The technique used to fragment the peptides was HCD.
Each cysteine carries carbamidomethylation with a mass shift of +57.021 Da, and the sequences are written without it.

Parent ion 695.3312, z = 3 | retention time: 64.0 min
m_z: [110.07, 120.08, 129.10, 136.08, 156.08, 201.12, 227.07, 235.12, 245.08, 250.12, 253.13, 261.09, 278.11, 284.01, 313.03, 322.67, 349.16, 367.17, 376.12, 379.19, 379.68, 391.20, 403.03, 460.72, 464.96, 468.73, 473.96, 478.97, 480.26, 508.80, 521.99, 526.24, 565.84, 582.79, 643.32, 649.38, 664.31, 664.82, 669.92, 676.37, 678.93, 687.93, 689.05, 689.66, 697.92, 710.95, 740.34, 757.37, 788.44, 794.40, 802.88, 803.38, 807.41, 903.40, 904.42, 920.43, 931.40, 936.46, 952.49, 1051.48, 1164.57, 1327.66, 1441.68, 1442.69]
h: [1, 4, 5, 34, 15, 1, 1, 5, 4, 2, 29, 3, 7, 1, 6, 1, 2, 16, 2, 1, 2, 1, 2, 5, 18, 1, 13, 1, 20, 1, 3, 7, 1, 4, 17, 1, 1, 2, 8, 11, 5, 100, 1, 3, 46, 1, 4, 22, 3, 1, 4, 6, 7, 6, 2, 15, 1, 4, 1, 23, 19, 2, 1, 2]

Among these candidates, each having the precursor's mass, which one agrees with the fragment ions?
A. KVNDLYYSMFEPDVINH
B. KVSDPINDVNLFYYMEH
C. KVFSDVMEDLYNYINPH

KVFSDVMEDLYNYINPH, option C.

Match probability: 99%
Peaks accounted for: 110.07 is immonium H, 120.08 is immonium F, 136.08 is immonium Y, 156.08 is y1, 227.07 is internal ED-H2O, 235.12 is y2-H2O, 245.08 is internal ED, 250.12 is internal YN-CO, 253.13 is y2, 261.09 is internal ME, 278.11 is internal YN, 349.16 is y3-H2O, 367.17 is y3, 376.12 is internal MED, 379.19 is y6^2, 391.20 is internal LYN, 460.72 is y7^2, 468.73 is b8^2, 480.26 is y4, 526.24 is b9^2, 582.79 is b10^2, 643.32 is y5, 664.31 is b11^2, 664.82 is b11^2 isotope, 676.37 is b6, 689.66 is parent-NH3^3, 740.34 is y6-NH3, 757.37 is y6, 802.88 is b13^2, 803.38 is b13^2 isotope, 807.41 is b7, 903.40 is y7-NH3, 920.43 is y7, 936.46 is b8, 1051.48 is b9, 1164.57 is b10, 1441.68 is b12, 1442.69 is b12 isotope